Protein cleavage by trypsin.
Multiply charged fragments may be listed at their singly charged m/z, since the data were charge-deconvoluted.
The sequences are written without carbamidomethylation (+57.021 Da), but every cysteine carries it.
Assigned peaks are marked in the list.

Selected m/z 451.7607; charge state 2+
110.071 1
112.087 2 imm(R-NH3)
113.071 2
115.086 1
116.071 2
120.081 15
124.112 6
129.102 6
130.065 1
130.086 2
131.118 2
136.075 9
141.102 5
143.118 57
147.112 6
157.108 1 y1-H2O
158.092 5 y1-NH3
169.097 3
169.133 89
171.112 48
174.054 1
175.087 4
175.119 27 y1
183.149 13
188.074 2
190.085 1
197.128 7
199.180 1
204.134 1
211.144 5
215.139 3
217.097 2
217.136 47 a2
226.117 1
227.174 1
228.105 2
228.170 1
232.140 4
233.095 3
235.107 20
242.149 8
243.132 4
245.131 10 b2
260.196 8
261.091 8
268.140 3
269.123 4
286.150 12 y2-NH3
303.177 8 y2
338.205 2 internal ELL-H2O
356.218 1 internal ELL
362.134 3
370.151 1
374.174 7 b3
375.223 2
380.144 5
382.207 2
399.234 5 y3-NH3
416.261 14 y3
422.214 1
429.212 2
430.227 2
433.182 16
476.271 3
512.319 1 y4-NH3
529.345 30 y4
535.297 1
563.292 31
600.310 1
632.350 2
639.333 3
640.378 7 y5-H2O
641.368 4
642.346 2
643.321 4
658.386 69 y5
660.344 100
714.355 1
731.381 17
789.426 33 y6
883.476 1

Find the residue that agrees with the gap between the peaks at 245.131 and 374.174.
Gap of 129.043 observed, consistent with residue mass 129.043 for glutamate (E).

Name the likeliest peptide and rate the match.
LMELLQR
Posterior probability: 0.85
Other possibilities: LMEIIQR, probability 0.15

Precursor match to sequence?
Theory gives m/z 451.7600; the error is then +1.5 ppm.

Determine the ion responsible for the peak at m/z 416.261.
m/z 416.261 is labelled y3, which refers to the last 3 residues (LQR), charge 1+.